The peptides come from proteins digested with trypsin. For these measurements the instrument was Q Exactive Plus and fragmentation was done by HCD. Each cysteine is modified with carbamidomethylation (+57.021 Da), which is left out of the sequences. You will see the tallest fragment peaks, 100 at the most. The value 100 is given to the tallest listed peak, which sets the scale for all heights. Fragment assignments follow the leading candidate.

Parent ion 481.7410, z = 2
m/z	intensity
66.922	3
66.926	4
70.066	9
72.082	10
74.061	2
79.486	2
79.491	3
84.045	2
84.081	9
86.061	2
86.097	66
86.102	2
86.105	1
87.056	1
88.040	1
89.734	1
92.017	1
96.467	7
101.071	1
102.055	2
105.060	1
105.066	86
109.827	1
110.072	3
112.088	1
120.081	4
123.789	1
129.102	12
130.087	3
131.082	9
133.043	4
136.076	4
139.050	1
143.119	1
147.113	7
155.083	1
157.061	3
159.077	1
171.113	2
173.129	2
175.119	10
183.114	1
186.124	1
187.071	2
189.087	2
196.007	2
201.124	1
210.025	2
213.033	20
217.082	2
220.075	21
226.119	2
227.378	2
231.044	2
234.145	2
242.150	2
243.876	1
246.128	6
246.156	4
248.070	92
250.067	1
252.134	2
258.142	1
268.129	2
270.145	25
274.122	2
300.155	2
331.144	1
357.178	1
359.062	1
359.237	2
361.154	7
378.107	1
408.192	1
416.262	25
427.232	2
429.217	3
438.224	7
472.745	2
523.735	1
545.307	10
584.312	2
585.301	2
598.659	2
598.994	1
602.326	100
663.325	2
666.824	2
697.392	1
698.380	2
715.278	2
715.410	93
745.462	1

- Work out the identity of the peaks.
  [(84.05, "E-H2O immonium"), (86.10, "L/I immonium"), (102.06, "E immonium"), (112.09, "R-NH3 immonium"), (133.04, "C(cam) immonium"), (143.12, "internal LG-CO"), (159.08, "internal GE-CO"), (171.11, "internal LG"), (175.12, "y1"), (187.07, "internal GE"), (220.08, "a2"), (242.15, "internal GLA"), (246.13, "internal CL-CO"), (246.16, "y2"), (248.07, "b2"), (274.12, "internal CL"), (300.16, "internal LGE"), (331.14, "internal CLG"), (357.18, "internal LGEG"), (359.24, "y3"), (361.15, "b3"), (416.26, "y4"), (429.22, "y8-H2O 2+"), (438.22, "y8 2+"), (545.31, "y5"), (584.31, "y6-H2O"), (585.30, "y6-NH3"), (602.33, "y6"), (698.38, "y7-NH3"), (715.41, "y7")]

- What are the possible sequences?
  SCLGEGLAR 99%